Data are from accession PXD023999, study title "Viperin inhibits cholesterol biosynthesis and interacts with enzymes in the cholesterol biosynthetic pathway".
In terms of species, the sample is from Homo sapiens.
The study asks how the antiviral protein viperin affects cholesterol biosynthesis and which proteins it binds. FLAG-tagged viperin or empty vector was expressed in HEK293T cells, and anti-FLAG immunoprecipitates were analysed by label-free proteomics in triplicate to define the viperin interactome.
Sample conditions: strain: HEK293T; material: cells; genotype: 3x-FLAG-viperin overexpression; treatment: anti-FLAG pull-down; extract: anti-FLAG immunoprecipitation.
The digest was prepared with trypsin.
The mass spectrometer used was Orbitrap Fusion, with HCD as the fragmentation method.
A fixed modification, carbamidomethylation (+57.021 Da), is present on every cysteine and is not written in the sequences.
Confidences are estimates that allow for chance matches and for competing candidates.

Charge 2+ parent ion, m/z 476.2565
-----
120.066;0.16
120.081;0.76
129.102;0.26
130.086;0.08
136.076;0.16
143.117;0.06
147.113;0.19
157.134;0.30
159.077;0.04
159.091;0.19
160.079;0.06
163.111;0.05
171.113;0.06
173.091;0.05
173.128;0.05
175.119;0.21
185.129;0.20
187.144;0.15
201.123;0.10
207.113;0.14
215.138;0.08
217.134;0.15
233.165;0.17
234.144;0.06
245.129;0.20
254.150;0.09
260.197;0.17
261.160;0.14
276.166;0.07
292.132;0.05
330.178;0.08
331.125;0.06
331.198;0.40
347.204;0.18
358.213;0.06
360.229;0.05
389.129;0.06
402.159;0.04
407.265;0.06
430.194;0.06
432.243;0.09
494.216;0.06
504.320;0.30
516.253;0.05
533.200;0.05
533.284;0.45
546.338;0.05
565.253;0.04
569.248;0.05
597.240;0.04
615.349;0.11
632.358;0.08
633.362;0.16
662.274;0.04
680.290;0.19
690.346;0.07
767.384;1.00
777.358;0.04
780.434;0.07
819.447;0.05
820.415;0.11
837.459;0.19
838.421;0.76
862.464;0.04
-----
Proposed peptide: IASFWATR
Confidence: high
PTMs: none
Formula: C45H66N12O11
Monoisotopic mass: 950.4974 Da
Matched intensity: 48%
Cleavages seen: 6 of 7
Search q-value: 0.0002
Species: Homo sapiens
Labelled peaks: 175.119 is y1, 276.166 is y2, 347.204 is y3, 533.284 is y4, 767.384 is y6, 838.421 is y7, 185.129 is b2, 330.178 is y3-NH3, 516.253 is y4-NH3, 820.415 is y7-H2O, 254.150 is b3-H2O, 157.134 is a2, 159.077 is internal AS, 173.091 is internal AT, 120.081 is F immonium, 159.091 is W immonium